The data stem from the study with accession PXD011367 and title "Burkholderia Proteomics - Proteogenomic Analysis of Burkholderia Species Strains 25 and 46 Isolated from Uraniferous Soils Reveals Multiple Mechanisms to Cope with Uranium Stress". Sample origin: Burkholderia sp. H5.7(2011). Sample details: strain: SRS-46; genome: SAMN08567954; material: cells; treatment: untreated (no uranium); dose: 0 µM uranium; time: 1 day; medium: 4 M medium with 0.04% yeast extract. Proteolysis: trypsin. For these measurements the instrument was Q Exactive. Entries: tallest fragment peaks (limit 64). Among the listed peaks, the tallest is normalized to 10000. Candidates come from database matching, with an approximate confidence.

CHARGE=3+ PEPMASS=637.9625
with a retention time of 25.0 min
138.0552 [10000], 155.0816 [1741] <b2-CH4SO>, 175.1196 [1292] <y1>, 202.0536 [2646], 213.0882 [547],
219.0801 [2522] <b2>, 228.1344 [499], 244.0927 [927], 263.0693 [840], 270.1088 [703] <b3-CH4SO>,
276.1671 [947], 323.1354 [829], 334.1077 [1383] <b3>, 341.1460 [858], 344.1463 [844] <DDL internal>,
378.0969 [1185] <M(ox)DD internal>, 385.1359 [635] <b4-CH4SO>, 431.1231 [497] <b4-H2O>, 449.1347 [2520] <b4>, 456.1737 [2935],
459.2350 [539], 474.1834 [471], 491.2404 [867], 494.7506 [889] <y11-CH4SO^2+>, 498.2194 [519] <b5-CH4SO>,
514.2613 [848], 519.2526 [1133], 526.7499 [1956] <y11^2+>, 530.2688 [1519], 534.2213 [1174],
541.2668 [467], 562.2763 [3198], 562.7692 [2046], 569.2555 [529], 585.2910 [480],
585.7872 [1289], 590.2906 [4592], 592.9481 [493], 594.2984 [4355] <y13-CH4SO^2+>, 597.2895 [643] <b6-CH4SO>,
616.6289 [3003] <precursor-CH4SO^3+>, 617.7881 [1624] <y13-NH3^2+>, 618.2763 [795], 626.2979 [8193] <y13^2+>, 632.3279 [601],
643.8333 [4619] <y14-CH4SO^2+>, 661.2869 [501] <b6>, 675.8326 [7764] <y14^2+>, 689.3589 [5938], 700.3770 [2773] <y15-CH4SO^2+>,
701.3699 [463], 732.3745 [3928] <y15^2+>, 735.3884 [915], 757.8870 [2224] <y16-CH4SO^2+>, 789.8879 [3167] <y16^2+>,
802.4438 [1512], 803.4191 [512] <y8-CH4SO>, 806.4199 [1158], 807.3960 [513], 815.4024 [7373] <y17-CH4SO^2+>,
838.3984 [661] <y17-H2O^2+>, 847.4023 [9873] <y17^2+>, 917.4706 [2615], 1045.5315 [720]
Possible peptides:
1) AM(ox)DDLVQAAGGGSTSGM(ox)RR - 0.90
Elemental formula: C73H126N26O30S2 | Precursor mass error: +4.3 ppm | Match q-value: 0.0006 | Order taken from the database: A1-M2, Q7-A8, A9-R18